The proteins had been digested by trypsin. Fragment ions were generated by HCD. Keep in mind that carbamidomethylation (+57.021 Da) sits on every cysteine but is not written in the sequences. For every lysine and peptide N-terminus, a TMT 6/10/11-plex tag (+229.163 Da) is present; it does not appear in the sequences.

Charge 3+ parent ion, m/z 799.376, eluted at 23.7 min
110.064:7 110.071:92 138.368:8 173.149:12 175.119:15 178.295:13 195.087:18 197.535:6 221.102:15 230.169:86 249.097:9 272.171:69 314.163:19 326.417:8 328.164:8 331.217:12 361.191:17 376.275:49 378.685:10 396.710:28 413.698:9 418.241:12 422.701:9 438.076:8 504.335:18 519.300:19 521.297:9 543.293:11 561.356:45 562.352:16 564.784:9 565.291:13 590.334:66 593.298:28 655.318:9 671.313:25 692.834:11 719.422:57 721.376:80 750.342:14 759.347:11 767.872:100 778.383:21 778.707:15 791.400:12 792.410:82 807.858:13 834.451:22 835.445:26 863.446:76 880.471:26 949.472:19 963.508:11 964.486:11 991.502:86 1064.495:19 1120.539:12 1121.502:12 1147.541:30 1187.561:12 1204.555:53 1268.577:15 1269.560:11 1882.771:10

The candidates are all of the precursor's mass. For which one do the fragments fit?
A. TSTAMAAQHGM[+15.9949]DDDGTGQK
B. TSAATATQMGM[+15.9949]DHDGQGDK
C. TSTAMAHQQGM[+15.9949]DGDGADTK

The answer is TSTAMAAQHGM[+15.9949]DDDGTGQK, option A.

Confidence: 99%
Identified fragments: 110.071 is imm(H); 195.087 is internal-HG; 230.169 is tag ion; 331.217 is b_1; 376.275 is y_1; 504.335 is y_2; 519.300 is b_3; 561.356 is y_3; 564.784 is b_9++; 590.334 is b_4; 593.298 is b_10++; 719.422 is y_5; 721.376 is b_5; 792.410 is b_6; 834.451 is y_6; 863.446 is b_7; 949.472 is y_7; 963.508 is a_8; 991.502 is b_8; 1064.495 is y_8; 1147.541 is y_9-CH4SO; 1204.555 is y_10-CH4SO; 1268.577 is y_10